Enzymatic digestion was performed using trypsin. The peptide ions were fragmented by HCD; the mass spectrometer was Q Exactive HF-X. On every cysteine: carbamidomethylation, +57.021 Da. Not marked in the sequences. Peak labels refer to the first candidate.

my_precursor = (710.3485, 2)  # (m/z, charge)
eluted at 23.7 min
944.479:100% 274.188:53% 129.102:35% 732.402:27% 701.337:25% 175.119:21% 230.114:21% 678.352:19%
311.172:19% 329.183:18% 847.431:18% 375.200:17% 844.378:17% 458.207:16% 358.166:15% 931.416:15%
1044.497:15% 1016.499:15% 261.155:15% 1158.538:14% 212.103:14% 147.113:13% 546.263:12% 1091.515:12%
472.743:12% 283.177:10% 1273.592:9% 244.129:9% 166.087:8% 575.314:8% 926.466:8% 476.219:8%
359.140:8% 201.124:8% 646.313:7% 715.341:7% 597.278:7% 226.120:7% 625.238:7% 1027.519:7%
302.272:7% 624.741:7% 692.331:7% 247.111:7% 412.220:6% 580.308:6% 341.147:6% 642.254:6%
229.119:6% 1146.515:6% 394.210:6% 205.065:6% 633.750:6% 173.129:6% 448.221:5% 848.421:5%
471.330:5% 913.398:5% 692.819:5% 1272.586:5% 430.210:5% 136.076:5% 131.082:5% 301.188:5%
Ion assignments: 175.12 [y1 +R] | 274.19 [y2 +V] | 732.40 [y7] | 847.43 [y8 +N(deam)] | 944.48 [y9 +P] | 472.74 [y9^2+] | 1091.52 [y10 +M(ox)] | 546.26 [y10^2+] | 646.31 [y12^2+ +TV] | 230.11 [b3 +GAT] | 329.18 [b4 +V] | 476.22 [b5 +M(ox)] | 1146.52 [b12] | 926.47 [y9-18] | 1027.52 [y10-64] | 212.10 [b3-18] | 311.17 [b4-18] | 412.22 [b5-64] | 458.21 [b5-18] | 301.19 [a4] | 448.22 [a5] | 678.35 [prec-64^2+] | 701.34 [prec-18^2+] | 173.13 [TV-28 internal] | 201.12 [TV internal] | 244.13 [KD internal] | 247.11 [VM(ox) internal]
Leading candidate: GATVM(ox)PN(deam)GTGKDVR, very high, 98%
Modifications: oxidation on M5 and deamidation on N7; Elemental formula: C57H98N18O22S; Monoisotopic mass: 1418.6824 Da; Precursor error: +0.0 ppm; Share of listed intensity explained: 57%; Backbone bonds with an ion: 8 of 13; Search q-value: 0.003; Observed mass: 1418.682 Da; Order not shown by the fragments: G1-A2, G8-D12